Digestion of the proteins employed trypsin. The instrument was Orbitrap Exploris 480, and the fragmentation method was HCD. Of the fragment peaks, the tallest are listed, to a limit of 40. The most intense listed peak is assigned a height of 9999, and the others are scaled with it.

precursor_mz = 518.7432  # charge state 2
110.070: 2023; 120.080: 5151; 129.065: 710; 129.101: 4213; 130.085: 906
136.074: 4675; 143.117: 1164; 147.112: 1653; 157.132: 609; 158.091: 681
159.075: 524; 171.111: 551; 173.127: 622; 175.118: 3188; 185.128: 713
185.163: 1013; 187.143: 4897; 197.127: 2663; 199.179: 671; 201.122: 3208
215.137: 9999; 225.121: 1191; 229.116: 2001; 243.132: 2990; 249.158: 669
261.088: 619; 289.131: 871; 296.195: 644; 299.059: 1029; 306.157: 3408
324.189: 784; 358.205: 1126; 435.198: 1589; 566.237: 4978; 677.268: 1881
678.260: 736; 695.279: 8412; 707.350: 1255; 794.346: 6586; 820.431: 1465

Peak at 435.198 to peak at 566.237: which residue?
For a gap of 131.039, the match is methionine (M), with residue mass 131.040.

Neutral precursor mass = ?
The m/z less the proton mass (1.00728), all multiplied by 2, is 1035.472 Da.

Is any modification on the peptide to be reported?
The answer is no.

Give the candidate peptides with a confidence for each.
{"ELVEMEMR": "99%"}

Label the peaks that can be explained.
a2 215.14, y5 695.28, y6 794.35, y4 566.24, y2 306.16, VE-CO internal 201.12, y1 175.12, b2 243.13, VE internal 229.12, y5-H2O 677.27, y3 435.20, b2-H2O 225.12, y2-NH3 289.13, b3-H2O 324.19, y1-NH3 158.09, EM internal 261.09